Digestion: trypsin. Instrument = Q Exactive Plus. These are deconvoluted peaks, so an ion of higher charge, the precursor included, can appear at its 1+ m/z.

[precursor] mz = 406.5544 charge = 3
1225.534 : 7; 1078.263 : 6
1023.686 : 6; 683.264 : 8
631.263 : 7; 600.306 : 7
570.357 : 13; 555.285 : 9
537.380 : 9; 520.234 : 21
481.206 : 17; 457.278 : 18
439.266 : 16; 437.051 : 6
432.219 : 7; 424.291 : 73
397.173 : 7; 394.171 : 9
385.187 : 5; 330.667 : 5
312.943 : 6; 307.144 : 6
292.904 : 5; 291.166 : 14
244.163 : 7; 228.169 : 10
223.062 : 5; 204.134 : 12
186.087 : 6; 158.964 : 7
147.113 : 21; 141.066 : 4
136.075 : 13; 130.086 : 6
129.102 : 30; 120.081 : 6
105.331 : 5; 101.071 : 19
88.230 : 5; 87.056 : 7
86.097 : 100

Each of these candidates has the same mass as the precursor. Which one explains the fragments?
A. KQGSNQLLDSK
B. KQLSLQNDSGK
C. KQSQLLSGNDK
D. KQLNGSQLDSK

Answer: B
Matched fragment ions of the b and y series: 1 for A, 6 for B, 2 for C and 1 for D.

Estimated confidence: near certain
Ion assignments: 147.113 (y1), 204.134 (y2), 291.166 (y3), 520.234 (y5), 457.278 (b4), 570.357 (b5), 129.102 (y1-H2O), 130.086 (y1-NH3), 631.263 (y6-NH3), 120.081 (b2-H2O++), 439.266 (b4-H2O), 86.097 (immonium L/I), 87.056 (immonium N), 101.071 (immonium Q)